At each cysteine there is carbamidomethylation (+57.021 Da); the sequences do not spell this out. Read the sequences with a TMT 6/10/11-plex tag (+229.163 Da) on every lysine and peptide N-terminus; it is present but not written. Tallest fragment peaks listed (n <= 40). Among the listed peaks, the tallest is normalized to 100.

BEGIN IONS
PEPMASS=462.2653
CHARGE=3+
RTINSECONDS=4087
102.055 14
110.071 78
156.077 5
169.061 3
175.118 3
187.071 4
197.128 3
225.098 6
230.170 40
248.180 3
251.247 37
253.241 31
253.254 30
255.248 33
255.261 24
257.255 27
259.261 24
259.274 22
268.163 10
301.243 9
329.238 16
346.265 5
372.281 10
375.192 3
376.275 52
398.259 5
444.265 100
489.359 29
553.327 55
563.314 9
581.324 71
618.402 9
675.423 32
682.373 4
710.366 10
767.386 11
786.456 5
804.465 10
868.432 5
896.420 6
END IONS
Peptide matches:
* DHVEGELK - 85%
* DVHEGELK - 10%
Calculated monoisotopic mass: 1383.7764 Da
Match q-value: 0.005
Ion assignments (best match):
immonium E	102.055
immonium H	110.071
int EG-18	169.061
int EG	187.071
intact tag	230.170
b5-18^2	375.192
y1	376.275
y2	489.359
a3	553.327
b3-18	563.314
b3	581.324
y3	618.402
y4	675.423
a4	682.373
b4	710.366
b5	767.386
y5-18	786.456
y5	804.465

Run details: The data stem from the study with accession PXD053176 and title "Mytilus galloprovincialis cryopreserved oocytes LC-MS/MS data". Species sampled: Mytilus galloprovincialis. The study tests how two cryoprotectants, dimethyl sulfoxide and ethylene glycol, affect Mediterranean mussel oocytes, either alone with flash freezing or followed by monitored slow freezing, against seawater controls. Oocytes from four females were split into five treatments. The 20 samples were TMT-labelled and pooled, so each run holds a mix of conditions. Recorded for this sample: material: oocytes; multiplexed conditions: seawater control, DMSO 1.5 M, ethylene glycol 1.5 M, each cryoprotectant with flash freezing or monitored slow freezing; fraction: 1. For digestion, trypsin was used. These spectra were measured on LTQ Orbitrap Elite.